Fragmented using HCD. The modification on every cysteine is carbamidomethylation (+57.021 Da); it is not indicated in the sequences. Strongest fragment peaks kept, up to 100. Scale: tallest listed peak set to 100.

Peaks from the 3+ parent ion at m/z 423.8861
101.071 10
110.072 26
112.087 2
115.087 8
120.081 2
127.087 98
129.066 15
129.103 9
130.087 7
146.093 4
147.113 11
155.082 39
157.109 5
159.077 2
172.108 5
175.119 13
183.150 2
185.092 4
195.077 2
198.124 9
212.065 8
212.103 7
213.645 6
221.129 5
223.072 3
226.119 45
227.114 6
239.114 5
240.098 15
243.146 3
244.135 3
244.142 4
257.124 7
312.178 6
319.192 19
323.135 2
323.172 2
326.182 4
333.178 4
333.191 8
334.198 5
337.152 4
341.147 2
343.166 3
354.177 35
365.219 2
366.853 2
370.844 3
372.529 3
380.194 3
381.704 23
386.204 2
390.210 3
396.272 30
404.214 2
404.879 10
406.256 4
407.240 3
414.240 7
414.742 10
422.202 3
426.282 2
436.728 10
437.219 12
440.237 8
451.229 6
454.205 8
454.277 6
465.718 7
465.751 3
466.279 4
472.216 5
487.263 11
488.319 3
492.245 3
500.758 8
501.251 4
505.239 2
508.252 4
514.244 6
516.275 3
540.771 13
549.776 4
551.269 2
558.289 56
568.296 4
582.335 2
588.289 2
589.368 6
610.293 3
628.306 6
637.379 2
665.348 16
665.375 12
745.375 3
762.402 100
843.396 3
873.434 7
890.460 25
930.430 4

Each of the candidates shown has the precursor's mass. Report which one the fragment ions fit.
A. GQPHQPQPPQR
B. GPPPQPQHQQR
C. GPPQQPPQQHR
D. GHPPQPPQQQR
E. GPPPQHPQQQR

Option C. Compare the matched b and y ions: 1 for A, 4 for B, 13 for C, 1 for D and 3 for E.

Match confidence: 0.99
Interpreted peaks: 175.12 [y1] | 312.18 [y2] | 440.24 [y3] | 568.30 [y4] | 665.35 [y5] | 333.18 [y5++] | 762.40 [y6] | 381.70 [y6++] | 890.46 [y7] | 558.29 [y9++] | 372.53 [y9+++] | 404.88 [y10+++] | 155.08 [b2] | 380.19 [b4] | 508.25 [b5] | 157.11 [y1-H2O] | 551.27 [y4-NH3] | 745.38 [y6-NH3] | 873.43 [y7-NH3] | 437.22 [y7-NH3++] | 501.25 [y8-NH3++] | 549.78 [y9-NH3++] | 127.09 [a2] | 198.12 [int PQ-CO] | 226.12 [int PQ] | 257.12 [int QQ] | 323.17 [int PPQ] | 354.18 [int PQQ] | 451.23 [int PPQQ] | 588.29 [int PPQQH] | 101.07 [immonium Q] | 110.07 [immonium H] | 112.09 [immonium R-NH3]